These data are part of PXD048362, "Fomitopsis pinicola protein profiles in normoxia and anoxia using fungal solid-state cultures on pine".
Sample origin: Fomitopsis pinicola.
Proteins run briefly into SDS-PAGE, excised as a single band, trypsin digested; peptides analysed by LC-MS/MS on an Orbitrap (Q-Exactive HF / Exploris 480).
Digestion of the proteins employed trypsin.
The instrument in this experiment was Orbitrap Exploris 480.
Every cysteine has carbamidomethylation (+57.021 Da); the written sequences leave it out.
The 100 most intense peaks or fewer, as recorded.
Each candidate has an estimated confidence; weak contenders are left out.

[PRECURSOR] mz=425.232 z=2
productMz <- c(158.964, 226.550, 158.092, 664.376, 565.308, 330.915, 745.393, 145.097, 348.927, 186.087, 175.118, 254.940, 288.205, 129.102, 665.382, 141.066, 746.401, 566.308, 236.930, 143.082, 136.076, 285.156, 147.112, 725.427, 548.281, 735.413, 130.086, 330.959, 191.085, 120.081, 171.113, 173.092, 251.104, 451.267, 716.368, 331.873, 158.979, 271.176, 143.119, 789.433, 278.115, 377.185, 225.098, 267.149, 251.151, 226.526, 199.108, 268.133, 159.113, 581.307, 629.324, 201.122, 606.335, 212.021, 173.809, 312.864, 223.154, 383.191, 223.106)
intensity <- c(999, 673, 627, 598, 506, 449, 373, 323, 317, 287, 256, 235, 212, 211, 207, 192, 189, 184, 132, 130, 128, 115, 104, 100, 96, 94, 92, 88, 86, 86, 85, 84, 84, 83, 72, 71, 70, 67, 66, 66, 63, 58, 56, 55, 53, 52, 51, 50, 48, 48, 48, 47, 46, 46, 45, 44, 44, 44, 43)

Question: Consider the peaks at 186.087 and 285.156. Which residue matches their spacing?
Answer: Between the peaks lies a gap of 99.069, matching valine (V), for which the residue mass is 99.068.

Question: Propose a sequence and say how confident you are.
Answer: NAVNYLR
Chance of being right: 99%

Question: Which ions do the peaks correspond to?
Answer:
mz,ion
175.118,y1
288.205,y2
451.267,y3
565.308,y4
664.376,y5
735.413,y6
186.087,b2
285.156,b3
271.176,y2-NH3
548.281,y4-NH3
267.149,b3-H2O
268.133,b3-NH3
158.092,a2
136.076,imm. Y
566.308,y4 M+1
665.382,y5 M+1

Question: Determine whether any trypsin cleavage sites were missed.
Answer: Zero missed sites.

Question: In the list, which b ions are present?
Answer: b2 and b3.

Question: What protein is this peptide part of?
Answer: Translocation protein SEC62 (FOMPIDRAFT_1132798, S8F0F5, Fomitopsis schrenkii), residues 13 to 19.

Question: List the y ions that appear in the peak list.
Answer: y1, y2, y3, y4, y5 and y6.